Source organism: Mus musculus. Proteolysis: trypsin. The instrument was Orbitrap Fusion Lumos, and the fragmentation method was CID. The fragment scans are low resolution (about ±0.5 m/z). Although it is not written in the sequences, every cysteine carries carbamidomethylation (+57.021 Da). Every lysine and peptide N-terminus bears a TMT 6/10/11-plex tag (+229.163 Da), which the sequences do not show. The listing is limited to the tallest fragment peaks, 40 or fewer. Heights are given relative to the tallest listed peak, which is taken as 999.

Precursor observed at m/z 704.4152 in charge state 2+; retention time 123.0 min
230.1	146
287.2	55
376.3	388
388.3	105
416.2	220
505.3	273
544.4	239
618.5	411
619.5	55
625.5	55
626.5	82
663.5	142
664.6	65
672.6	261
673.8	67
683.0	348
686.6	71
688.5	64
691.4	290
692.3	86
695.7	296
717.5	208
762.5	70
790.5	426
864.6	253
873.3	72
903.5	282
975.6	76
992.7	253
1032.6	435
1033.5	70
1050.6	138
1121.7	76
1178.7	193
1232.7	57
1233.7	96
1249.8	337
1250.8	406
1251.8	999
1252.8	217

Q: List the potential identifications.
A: GEQFVLEK
Confidence in the match: 99%

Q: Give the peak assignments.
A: 287.2 [b1+], 376.3 [y1+], 388.3 [a2+], 416.2 [b2+], 505.3 [y2+], 544.4 [b3+], 618.5 [y3+], 619.5 [y3+ M+1], 691.4 [b4+], 692.3 [b4+ M+1], 695.7 [precursor-H2O++], 717.5 [y4+], 762.5 [a5+], 790.5 [b5+], 864.6 [y5+], 903.5 [b6+], 975.6 [y6-NH3+], 992.7 [y6+], 1032.6 [b7+], 1033.5 [b7+ M+1], 1121.7 [y7+]

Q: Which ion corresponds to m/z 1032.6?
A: m/z 1032.6: b7+, the first 7 residues (GEQFVLE), charge 1+.

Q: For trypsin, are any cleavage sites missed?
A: None present.

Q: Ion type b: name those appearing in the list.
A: b1, b2, b3, b4, b5, b6 and b7.